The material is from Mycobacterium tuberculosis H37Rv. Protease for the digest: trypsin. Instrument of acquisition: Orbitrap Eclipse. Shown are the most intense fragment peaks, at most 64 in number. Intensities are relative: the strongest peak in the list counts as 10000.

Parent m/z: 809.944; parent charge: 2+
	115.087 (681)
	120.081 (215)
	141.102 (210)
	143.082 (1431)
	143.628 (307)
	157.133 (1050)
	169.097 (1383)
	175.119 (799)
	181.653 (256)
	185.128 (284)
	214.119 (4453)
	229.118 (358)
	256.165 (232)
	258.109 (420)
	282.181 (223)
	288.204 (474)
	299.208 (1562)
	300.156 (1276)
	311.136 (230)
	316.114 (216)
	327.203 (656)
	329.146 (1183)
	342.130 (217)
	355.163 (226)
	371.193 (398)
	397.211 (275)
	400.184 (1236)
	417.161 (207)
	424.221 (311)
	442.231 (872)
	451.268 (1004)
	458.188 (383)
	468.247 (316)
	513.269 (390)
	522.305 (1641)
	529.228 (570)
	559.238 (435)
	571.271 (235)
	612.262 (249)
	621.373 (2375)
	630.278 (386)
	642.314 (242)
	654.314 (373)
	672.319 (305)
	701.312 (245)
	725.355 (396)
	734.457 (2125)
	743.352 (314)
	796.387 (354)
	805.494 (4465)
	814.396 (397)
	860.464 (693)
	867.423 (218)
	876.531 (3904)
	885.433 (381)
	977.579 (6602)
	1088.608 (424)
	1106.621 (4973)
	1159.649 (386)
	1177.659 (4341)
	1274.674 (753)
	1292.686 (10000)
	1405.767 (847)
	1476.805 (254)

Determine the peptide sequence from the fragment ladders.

Precursor m/z 809.944 at 2+ works out to 1617.873 Da neutral mass.

y ladder, read from the C-terminal end, beginning with water plus a proton (19.018):
y1 175.119: +156.101 = R
y2 288.204: +113.085 = L/I
y3 451.268: +163.064 = Y
y4 522.305: +71.037 = A
y5 621.373: +99.068 = V
y6 734.457: +113.084 = L/I
y7 805.494: +71.037 = A
y8 876.531: +71.037 = A
y9 977.579: +101.048 = T
y10 1106.621: +129.042 = E
y11 1177.659: +71.038 = A
y12 1292.686: +115.027 = D
y13 1405.767: +113.081 = L/I
y14 1476.805: +71.038 = A
Beyond the last y ion, up to the whole peptide (MH+): 142.08 = perhaps A + A

b series read N-terminus first; origin at a proton (1.007):
b2 143.082: +142.075 = perhaps A + A
b3 214.119: +71.037 = A
b4 327.203: +113.084 = L/I
b5 442.231: +115.028 = D
b6 513.269: +71.038 = A
b7 642.314: +129.045 = E
b8 743.352: +101.038 = T
b9 814.396: +71.044 = A
b10 885.433: +71.037 = A

These steps get as far as <gap 142.075>ALDAETAALVAYLR, leaving the gaps open. I and L are not distinguished.

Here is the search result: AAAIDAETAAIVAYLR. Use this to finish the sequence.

142.075 Da is AA, whose residues add up to 142.074.
The whole peptide comes to 1617.873 Da, against 1617.873 measured.

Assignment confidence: very strong
Explained peaks: a(2) = 115.087; b(2) = 143.082; internal AI-CO = 157.133; y(1) = 175.119; internal AI = 185.128; b(3) = 214.119; internal ID = 229.118; internal AAI = 256.165; y(2) = 288.204; a(4) = 299.208; internal AID = 300.156; internal DAE = 316.114; b(4) = 327.203; internal AAID = 371.193; internal DAET = 417.161; b(5)-H2O = 424.221; b(5) = 442.231; y(3) = 451.268; b(6) = 513.269; y(4) = 522.305; y(5) = 621.373; b(7) = 642.314; b(8)-H2O = 725.355; y(6) = 734.457; b(8) = 743.352; b(9)-H2O = 796.387; y(7) = 805.494; b(9) = 814.396; b(10)-H2O = 867.423; y(8) = 876.531; b(10) = 885.433; y(9) = 977.579; y(10)-H2O = 1088.608; y(10) = 1106.621; y(11)-H2O = 1159.649; y(11) = 1177.659; y(12)-H2O = 1274.674; y(12) = 1292.686; y(13) = 1405.767; y(14) = 1476.805